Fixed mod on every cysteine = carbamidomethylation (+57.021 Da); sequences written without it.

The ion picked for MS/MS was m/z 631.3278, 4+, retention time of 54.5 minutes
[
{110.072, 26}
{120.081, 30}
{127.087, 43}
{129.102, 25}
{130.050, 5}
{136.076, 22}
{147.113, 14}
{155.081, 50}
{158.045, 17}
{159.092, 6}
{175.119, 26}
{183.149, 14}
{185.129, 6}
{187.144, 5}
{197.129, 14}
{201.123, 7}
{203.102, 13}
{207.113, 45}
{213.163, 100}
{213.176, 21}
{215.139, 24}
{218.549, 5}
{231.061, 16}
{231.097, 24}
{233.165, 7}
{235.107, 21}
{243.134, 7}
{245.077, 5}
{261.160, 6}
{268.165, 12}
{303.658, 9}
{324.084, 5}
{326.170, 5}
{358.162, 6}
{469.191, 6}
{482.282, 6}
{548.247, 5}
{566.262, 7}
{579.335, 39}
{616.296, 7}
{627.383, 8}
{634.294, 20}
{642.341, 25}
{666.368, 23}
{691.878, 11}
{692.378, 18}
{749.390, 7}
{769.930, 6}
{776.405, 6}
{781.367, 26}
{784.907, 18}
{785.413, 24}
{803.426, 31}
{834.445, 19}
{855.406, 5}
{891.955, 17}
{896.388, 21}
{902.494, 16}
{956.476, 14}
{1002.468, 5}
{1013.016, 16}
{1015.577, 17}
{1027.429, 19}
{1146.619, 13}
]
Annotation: 175.119 y1 +R | 482.282 y4 +AHV | 579.335 y5 +P | 666.368 y6 +S | 803.426 y7 +H | 902.494 y8 +V | 1015.577 y9 +L | 1146.619 y10 +M | 642.341 y11++ +H | 691.878 y12++ +V | 749.390 y13++ +D | 784.907 y14++ +A | 834.445 y15++ +V | 891.955 y16++ +D | 956.476 y17++ +E | 1013.016 y18++ +L | 155.081 b2 +GP | 268.165 b3 +L | 855.406 b8 | 785.413 y7-H2O | 127.087 a2 | 187.144 int(LT-CO) | 197.129 int(LT-H2O) | 203.102 int(TE-CO) | 215.139 int(LT) | 231.097 int(TE) | 243.134 int(EL) | 245.077 int(ED) | 358.162 int(LED) | 110.072 immonium H | 692.378 y12++ 13C
Rank 1: GPLTELEDVADVHMLVHSPAHVR, 0.99
Monoisotopic mass: 2521.2747 Da
Precursor error: +2.9 ppm
Backbone bonds with an ion: 18 of 22
Protein: Bridge-like lipid transfer protein family member 3A (BLTP3A, Q6BDS2)
Protein positions: 805-827
Observed mass: 2521.282 Da
Residues the ladder does not order: G1-P2, T4-E5, A20-V22

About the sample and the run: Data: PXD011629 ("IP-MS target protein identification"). Sample conditions: material: SDS-PAGE gel band of immunoprecipitate; treatment: immunoprecipitation with monoclonal antibody; extract: antibody pull-down, in-gel digest. Digested with trypsin. Note that fragmentation was by HCD.